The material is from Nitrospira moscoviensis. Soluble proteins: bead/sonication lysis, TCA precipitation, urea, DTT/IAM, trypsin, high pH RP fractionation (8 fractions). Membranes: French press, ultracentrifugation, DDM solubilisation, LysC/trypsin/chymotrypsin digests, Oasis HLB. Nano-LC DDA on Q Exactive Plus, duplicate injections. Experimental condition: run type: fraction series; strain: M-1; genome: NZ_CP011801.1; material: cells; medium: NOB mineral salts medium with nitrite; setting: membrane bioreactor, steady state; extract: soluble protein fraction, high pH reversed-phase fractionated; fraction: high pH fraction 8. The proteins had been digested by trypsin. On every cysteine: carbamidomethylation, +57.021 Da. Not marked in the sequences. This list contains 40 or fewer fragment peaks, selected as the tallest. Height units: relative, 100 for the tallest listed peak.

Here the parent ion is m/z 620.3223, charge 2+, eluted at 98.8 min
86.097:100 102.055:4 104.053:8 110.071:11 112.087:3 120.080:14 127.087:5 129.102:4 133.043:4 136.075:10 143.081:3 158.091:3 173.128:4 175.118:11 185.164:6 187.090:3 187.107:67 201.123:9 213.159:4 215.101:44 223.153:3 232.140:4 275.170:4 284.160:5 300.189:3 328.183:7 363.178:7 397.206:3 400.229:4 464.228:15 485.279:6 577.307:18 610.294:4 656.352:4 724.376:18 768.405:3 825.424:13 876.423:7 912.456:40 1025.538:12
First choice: DVISTFLTMGR
Confidence in the match: 99%
Chemical formula: C54H90N14O17S
Calculated monoisotopic mass: 1238.6329 Da
Share of listed intensity explained: 83%
Source protein: Response regulator, LuxR family (NITMOv2_4038, A0A0K2GIJ7)
Precursor neutral mass: 1238.630 Da
Residues whose order the peaks leave open: D1-V2
Fragment ions:
175.12	y1
232.14	y2
363.18	y3
464.23	y4
577.31	y5
724.38	y6
825.42	y7
912.46	y8
1025.54	y9
215.10	b2
328.18	b3
158.09	y1-NH3
397.21	b4-H2O
187.11	a2
300.19	a3
173.13	internal IS-CO
185.16	internal VI-CO
201.12	internal IS
213.16	internal VI
86.10	immonium L/I
104.05	immonium M
112.09	immonium R-NH3
120.08	immonium F